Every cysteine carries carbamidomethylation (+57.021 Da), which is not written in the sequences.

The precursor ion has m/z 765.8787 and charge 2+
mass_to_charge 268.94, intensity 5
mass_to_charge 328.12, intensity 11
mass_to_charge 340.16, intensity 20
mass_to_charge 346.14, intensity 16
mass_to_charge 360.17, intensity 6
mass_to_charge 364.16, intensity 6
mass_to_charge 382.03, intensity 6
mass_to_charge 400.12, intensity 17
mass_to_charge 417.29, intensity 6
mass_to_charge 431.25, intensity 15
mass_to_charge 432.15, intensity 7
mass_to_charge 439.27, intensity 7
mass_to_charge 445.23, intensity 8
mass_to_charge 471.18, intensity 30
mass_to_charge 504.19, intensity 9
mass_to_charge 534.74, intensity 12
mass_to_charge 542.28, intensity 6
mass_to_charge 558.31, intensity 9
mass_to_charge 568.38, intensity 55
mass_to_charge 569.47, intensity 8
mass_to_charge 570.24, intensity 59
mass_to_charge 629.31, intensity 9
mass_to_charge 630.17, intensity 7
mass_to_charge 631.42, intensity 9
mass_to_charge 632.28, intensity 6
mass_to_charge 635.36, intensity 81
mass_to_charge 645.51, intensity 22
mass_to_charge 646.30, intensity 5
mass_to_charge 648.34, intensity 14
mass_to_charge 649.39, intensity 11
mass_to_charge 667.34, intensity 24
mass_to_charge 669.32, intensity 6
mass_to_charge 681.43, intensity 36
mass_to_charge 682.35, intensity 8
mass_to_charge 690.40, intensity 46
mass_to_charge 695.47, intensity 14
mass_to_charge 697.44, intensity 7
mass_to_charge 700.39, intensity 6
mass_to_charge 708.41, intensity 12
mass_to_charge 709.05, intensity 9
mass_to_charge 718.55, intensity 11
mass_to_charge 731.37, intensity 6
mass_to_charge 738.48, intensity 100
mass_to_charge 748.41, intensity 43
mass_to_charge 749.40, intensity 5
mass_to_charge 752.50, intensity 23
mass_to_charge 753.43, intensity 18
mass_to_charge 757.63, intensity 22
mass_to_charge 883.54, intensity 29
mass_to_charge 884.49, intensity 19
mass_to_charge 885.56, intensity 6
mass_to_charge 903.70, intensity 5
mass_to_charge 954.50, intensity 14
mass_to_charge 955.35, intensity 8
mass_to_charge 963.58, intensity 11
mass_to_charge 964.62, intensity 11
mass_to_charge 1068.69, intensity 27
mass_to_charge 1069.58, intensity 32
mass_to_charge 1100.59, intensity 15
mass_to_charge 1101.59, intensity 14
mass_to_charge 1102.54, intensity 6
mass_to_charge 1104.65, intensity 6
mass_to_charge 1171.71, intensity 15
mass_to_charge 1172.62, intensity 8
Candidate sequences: {"DFTVNAMALHAANR": "high, 99%"}
Modified residues: none | Matched intensity: 33% | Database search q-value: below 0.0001 | Residues whose order the peaks leave open: F2-T3, A12-R14
Peaks accounted for:
346.14  b3-H2O
360.17  y3
364.16  b3
431.25  y4
445.23  b4-H2O
568.38  y5
569.47  y5 M+1
631.42  b6-NH3
648.34  b6
681.43  y6
682.35  y6 M+1
708.41  y13++
752.50  y7
883.54  y8
884.49  y8 M+1
954.50  y9
955.35  y9 M+1
963.58  b9
1068.69  y10
1100.59  b10
1171.71  b11
1172.62  b11 M+1

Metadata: Sample organism: Cutibacterium granulosum DSM 20700. The enzyme used for digestion was trypsin. Data were collected with CID fragmentation on Orbitrap Fusion Lumos. Low-resolution MS/MS; allow 0.5 m/z on fragment masses.